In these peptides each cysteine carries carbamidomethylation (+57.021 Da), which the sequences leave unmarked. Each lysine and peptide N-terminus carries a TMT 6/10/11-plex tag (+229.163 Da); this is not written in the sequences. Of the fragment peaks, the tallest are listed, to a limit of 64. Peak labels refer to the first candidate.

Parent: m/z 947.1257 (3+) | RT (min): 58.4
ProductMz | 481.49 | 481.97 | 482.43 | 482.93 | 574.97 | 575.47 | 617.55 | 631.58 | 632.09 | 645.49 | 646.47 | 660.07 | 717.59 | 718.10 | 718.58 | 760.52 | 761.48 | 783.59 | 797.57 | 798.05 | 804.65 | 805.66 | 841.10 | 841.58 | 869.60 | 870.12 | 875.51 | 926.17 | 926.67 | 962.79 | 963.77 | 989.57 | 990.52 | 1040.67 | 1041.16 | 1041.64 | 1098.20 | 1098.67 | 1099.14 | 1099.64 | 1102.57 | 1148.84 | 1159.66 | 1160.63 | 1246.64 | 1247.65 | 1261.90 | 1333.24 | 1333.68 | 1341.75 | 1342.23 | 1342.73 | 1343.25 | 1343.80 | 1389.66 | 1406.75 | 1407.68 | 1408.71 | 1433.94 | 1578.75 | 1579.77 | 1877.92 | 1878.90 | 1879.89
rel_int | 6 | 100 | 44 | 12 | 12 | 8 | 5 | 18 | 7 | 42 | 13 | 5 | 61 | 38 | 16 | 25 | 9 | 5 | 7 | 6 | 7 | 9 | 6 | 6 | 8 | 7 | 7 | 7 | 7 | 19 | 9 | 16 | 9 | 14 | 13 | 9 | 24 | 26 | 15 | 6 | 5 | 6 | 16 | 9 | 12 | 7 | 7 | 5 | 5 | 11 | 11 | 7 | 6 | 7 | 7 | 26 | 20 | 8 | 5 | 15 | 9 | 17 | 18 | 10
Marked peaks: [(481.97, "b4(2+)"), (717.59, "b8(2+) or b2-NH3"), (645.49, "y5"), (1406.75, "y12"), (760.52, "y6"), (1098.20, "b15(2+)"), (1407.68, "y12 13C"), (962.79, "b4"), (1878.90, "y16 13C"), (631.58, "b6(2+)"), (1877.92, "y16"), (989.57, "y8"), (1159.66, "y10"), (1578.75, "y14"), (1040.67, "b14(2+)"), (646.47, "y5 13C"), (1246.64, "y11"), (574.97, "b5(2+)"), (1579.77, "y14 13C"), (1160.63, "y10 13C"), (963.77, "b4 13C"), (990.52, "y8 13C"), (869.60, "b11(2+)"), (926.17, "b12(2+)"), (797.57, "b9(2+)"), (1261.90, "b6"), (875.51, "y7"), (1247.65, "y11 13C"), (1389.66, "y12-NH3"), (841.10, "b10(2+)"), (1148.84, "b5"), (1333.24, "b19(2+)"), (1433.94, "b8"), (1102.57, "y9"), (660.07, "b7(2+)")]
Peptide: FKLDWLGN(deam)CSGLNDDSYGYR
Certainty: 0.98
Modifications: deamidation on N8
Error: -4.8 ppm
Backbone bonds with an ion: 13 of 19
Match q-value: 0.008
Neutral mass: 2838.355 Da

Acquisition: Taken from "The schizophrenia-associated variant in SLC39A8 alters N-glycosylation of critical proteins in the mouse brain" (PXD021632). Sample details: organism: Mus musculus; material: cerebral cortex; time: adult; extract: N-glycopeptides (HILIC and multi-lectin enrichment, PNGase F deglycosylated); fraction: 12. Digestion enzyme: trypsin. Fragmentation: CID; instrument: Orbitrap Fusion Lumos. Fragment m/z values are accurate only to about 0.5.